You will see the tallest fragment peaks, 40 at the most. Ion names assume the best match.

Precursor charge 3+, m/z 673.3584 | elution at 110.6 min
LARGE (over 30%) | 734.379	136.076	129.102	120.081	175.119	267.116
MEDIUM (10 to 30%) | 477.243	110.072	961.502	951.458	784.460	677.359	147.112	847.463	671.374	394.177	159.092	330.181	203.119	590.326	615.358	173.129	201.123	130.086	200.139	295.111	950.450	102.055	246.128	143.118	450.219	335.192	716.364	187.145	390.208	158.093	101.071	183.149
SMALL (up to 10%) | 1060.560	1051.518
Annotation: 734.379 is y8, 129.102 is a1, 175.119 is y1, 477.243 is y5, 961.502 is y10, 677.359 is y7, 847.463 is y9, 671.374 is b12²⁺, 330.181 is y7-H2O²⁺, 590.326 is y6, 173.129 is internal SL-CO, 201.123 is internal SL, 102.055 is immonium E, 716.364 is y8-H2O, 390.208 is y4, 158.093 is y1-NH3, 1060.560 is y11
Putative IDs:
#1 [Carbamyl]-LSKNEVLMVNIGSLSTGGR - 0.99
Formula: C84H148N26O29S | Calculated mass: 2017.0626 Da | Neutral mass: 2017.053 Da

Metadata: Species sampled: Homo sapiens. Protein digestion was performed with trypsin. Fragmentation mode: HCD.